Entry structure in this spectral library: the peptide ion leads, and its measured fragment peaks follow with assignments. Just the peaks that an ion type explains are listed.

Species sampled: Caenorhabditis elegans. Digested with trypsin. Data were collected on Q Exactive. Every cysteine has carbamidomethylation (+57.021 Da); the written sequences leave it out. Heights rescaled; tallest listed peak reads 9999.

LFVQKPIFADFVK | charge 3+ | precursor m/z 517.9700
BEGIN PEAKS
120.081 (9999) "immonium F"
129.102 (5346) "y1-H2O"
147.113 (1948) "y1"
200.139 (7450) "internal-VQ-CO"
219.149 (2685) "internal-FV-CO"
228.134 (4567) "internal-VQ"
233.165 (9726) "a2"
247.144 (1423) "internal-FV"
261.160 (5361) "b2"
334.139 (601) "internal-FAD"
358.213 (469) "internal-PIF"
360.229 (796) "b3"
375.203 (718) "internal-FVQ"
393.249 (1711) "y3"
468.762 (599) "y8++"
508.277 (837) "y4"
532.810 (1564) "y9++"
579.315 (1122) "y5"
588.331 (1293) "y10-NH3++"
646.374 (886) "y11++"
691.343 (995) "internal-PIFADF"
719.908 (1285) "y12++"
726.380 (1739) "y6"
839.459 (721) "y7"
918.509 (507) "y8-H2O"
936.518 (9159) "y8"
1064.609 (1709) "y9"
1175.655 (173) "y10-NH3"
1192.662 (174) "y10"
END PEAKS
Posterior probability: 0.99

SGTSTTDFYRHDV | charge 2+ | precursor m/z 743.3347
BEGIN PEAKS
246.108 (3555) "b3"
315.129 (3508) "b4-H2O"
526.270 (4067) "y4"
620.784 (2421) "y10++"
671.310 (3188) "y11++"
684.796 (4547) "b12++"
689.335 (5529) "y5"
734.326 (4990) "precursor-H2O++"
951.427 (9999) "y7"
1153.509 (4561) "y9"
END PEAKS
Posterior probability: 0.98

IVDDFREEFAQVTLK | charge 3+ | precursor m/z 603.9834
BEGIN PEAKS
129.102 (2357) "y1-H2O"
147.112 (1997) "y1"
185.165 (8144) "a2"
200.140 (1476) "internal-QV-CO"
213.159 (3752) "b2"
228.134 (2693) "internal-QV"
260.197 (1553) "y2"
361.242 (1682) "y3"
460.308 (419) "y4"
684.371 (6332) "y11++"
684.873 (7406) "y11++ isotope"
741.883 (1927) "y12++"
799.396 (8134) "y13++"
799.897 (9999) "y13++ isotope"
848.929 (6342) "y14++"
END PEAKS
Posterior probability: 0.99